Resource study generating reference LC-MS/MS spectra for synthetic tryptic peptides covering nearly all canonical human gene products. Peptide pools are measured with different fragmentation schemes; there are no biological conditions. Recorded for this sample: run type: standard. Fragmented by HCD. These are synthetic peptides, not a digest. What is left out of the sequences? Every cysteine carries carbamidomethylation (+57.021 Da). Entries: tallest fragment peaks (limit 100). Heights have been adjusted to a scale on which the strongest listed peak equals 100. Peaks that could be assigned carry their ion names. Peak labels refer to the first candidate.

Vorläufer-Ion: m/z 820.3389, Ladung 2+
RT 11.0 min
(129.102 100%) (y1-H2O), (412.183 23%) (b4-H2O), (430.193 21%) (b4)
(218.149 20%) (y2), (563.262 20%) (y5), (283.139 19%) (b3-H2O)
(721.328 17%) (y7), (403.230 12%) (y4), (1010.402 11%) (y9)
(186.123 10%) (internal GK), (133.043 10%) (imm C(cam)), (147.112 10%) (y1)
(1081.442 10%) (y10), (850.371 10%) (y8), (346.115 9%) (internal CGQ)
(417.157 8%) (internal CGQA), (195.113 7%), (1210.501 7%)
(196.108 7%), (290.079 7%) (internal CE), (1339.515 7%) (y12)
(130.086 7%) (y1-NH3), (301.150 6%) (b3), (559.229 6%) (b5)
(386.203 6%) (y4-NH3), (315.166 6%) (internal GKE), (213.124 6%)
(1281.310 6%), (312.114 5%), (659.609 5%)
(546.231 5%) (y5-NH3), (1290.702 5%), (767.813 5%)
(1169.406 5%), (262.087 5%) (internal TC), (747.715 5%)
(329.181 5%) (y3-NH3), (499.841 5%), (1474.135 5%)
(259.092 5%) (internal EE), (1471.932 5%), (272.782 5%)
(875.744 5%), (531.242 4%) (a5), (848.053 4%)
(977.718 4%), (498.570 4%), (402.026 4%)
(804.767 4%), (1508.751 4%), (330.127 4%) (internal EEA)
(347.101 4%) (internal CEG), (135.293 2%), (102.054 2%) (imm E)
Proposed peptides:
* DGKEEACEGTCGQAK (confidence 0.99)
Modified residues: only the fixed ones | Formula: C62H102N20O28S2 | Mass error: +1.1 ppm | Intensity explained: 77% | Neutral mass: 1638.663 Da